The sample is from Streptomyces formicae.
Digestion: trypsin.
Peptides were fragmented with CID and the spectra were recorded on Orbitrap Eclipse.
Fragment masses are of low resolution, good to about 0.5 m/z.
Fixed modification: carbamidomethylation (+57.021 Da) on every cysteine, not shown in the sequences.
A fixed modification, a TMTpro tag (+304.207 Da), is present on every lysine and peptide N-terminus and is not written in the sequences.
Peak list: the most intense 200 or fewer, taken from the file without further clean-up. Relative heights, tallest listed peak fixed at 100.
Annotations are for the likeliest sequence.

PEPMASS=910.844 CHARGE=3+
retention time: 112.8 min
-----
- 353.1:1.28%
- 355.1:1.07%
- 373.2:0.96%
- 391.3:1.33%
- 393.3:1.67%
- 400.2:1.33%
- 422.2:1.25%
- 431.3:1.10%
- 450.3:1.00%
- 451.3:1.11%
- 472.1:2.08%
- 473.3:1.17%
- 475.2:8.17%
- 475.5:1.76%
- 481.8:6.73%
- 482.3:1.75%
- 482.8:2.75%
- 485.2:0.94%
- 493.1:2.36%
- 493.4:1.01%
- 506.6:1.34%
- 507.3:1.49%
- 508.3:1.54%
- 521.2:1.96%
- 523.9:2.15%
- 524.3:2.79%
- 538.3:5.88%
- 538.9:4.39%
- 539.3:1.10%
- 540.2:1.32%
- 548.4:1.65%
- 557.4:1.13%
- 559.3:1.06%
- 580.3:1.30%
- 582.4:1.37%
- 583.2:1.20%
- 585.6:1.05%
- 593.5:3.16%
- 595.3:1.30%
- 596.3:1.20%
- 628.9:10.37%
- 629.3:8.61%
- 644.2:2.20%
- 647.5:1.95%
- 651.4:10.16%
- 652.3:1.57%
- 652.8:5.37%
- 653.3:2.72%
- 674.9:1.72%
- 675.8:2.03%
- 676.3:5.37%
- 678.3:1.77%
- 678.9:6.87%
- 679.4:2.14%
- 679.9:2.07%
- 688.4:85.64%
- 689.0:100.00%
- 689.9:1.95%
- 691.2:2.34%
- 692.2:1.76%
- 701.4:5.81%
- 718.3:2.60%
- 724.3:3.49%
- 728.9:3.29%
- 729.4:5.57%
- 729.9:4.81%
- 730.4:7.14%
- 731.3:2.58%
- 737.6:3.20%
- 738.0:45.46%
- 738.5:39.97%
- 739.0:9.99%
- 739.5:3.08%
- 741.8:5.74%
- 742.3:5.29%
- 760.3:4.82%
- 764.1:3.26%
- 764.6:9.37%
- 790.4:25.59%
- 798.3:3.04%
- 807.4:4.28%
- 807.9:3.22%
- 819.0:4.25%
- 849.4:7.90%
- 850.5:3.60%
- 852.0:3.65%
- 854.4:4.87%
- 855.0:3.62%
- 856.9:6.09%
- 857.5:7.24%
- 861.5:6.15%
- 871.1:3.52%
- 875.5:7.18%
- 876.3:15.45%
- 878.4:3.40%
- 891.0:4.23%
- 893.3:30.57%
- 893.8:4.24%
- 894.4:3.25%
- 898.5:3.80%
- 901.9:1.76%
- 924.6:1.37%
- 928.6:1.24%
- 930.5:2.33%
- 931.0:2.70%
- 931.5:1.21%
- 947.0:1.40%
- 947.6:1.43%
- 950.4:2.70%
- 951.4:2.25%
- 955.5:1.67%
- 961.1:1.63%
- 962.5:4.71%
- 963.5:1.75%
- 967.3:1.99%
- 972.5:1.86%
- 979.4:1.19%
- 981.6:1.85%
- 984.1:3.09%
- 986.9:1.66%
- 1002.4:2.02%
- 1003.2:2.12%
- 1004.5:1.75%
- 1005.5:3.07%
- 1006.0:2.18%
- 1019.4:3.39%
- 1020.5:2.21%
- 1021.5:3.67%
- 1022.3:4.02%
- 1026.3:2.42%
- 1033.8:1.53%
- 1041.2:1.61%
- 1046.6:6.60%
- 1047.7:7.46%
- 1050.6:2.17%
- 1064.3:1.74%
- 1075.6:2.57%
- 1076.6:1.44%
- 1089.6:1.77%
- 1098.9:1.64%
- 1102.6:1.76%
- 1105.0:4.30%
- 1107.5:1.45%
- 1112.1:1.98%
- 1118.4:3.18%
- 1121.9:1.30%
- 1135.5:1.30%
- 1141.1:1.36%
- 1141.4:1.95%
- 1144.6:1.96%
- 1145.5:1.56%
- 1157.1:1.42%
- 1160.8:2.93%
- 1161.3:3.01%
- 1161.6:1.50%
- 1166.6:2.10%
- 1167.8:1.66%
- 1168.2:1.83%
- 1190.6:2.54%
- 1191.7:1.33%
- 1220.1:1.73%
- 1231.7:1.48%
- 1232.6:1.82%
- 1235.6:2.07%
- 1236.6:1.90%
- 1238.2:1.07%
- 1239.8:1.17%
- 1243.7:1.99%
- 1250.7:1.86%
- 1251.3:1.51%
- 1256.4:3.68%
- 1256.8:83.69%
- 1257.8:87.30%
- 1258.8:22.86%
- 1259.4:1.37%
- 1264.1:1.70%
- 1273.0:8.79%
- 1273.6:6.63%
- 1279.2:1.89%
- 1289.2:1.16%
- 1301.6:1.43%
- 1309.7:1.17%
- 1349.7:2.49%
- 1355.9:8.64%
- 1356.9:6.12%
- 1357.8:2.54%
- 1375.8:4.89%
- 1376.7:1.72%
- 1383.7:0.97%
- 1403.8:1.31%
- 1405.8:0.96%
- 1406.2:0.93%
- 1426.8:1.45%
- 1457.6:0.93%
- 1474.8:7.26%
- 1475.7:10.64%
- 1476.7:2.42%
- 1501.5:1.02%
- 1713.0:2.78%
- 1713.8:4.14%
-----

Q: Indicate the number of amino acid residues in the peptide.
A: Its length is 23 residues.

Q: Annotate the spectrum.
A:
m/z 688.4: b10^2
m/z 1256.8: y12
m/z 738.0: b11^2
m/z 876.3: y17-H2O^2 or y17-NH3^2
m/z 628.9: y12^2
m/z 1355.9: y13
m/z 475.2: y9^2
m/z 1474.8: b11
m/z 1046.6: y10
m/z 1356.9: y13 isotope
m/z 1375.8: b10
m/z 962.5: b6
m/z 878.4: y8
m/z 593.5: y5
m/z 1075.6: b7
m/z 1190.6: b8
m/z 963.5: b6 isotope
m/z 1376.7: b10 isotope
m/z 1076.6: b7 isotope
m/z 1191.7: b8 isotope

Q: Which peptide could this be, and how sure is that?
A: WTVEAAIDNAVPLPAITASLFAR, confident

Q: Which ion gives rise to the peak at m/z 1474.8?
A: m/z 1474.8 corresponds to b11, i.e. the first 11 residues (WTVEAAIDNAV), charge 1+.

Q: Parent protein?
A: 6-phosphogluconate dehydrogenase, decarboxylating (KY5_4064, A0A291QBT1), residues 240 to 262 (not unique: other genes encoding it, 1).